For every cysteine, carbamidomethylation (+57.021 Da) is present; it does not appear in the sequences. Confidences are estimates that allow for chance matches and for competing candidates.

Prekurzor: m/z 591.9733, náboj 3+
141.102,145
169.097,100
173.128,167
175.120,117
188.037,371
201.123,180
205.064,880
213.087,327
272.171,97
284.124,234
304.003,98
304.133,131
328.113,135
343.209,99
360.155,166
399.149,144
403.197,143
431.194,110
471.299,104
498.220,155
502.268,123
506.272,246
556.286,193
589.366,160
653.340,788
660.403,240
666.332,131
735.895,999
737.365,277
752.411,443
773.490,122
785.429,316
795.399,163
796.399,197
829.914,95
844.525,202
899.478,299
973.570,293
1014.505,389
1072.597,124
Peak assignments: y6 (589.366), y7 +A (660.403), y8 +L (773.490), y9 +A (844.525), y10 +E (973.570), y15^2 (735.895), y16^2 +V (785.429), b2 +GM(ox) (205.064), b3 +V (304.133), internal-PDD (328.113), internal-PDDA (399.149), internal-PDDAV (498.220)
Interpretation: GM(ox)VPDDAVEALAGSLGKK, 90%
PTMs: oxidation on M2
Molecular formula: C75H128N20O27S
Calculated monoisotopic mass: 1772.8979 Da
Precursor error: +0.1 ppm
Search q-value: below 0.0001
Measured neutral mass: 1772.898 Da
Probable second peptide in the scan: APDFVFYAPR, 2+, precursor 591.80. Ions: b2 (169.097), y1 (175.120), y2 (272.171), b3 (284.124), y3 (343.209), b4 (431.194), y4 (506.272), y5 (653.340), y6 (752.411), y7 (899.478), y8 (1014.505)

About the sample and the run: Organism(s): Bos taurus. Sample details: material: testes parenchyma. Protein cleavage by trypsin. Measured on Q Exactive (HCD).